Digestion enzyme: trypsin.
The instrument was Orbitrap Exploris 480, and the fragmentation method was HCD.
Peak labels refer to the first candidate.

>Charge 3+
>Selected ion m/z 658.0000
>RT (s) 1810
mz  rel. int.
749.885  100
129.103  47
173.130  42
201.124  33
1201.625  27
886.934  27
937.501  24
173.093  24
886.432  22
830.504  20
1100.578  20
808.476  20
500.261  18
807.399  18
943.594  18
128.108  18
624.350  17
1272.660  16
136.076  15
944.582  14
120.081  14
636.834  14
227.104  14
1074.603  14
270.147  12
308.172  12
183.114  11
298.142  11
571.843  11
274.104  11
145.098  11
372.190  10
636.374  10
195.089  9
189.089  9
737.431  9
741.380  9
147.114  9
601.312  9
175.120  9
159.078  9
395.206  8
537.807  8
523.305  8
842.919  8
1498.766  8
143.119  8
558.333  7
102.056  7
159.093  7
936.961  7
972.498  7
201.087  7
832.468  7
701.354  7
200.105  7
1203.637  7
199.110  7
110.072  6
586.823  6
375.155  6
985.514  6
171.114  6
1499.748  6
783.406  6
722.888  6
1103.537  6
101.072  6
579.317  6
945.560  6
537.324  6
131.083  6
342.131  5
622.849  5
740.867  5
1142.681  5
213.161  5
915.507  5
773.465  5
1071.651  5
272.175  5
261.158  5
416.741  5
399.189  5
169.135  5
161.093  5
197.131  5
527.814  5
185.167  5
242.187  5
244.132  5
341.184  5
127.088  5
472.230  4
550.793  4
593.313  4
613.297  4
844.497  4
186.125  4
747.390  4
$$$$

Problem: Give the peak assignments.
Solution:
749.89	y13^2
173.13	a2
201.12	b2
1201.63	y10
886.93	y16^2 isotope
937.50	y8
173.09	internal AT
886.43	y16^2
1100.58	y9
808.48	y7
807.40	y14^2
624.35	y5
1272.66	y11
136.08	immonium Y
636.83	y11^2
227.10	internal PE
270.15	b3-H2O
183.11	b2-H2O
298.14	internal PEA
274.10	internal SAD
145.10	internal AT-CO
189.09	internal TS
737.43	y6
741.38	y13-NH3^2
601.31	y10^2
175.12	y1
159.08	internal SA
395.21	y3
523.31	y4
842.92	y15^2
1498.77	y13
102.06	immonium E
936.96	y17^2
201.09	internal EA
701.35	y12^2
199.11	internal PE-CO
375.16	internal TSAD
131.08	internal SA-CO
342.13	internal DPE
740.87	y13-H2O^2
399.19	internal PEAT
161.09	internal TS-CO
341.18	b4-H2O
550.79	y9^2

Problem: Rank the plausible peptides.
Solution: VTSADPEATYEALTKYGR
Match confidence: very high, 99%
Other contenders: nothing close

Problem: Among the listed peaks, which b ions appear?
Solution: b2.

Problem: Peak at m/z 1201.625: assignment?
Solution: At m/z 1201.625 the ion is y10, which denotes the last 10 residues (TYEALTKYGR), charge 1+.

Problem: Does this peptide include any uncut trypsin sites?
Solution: 1 left uncut: after K15.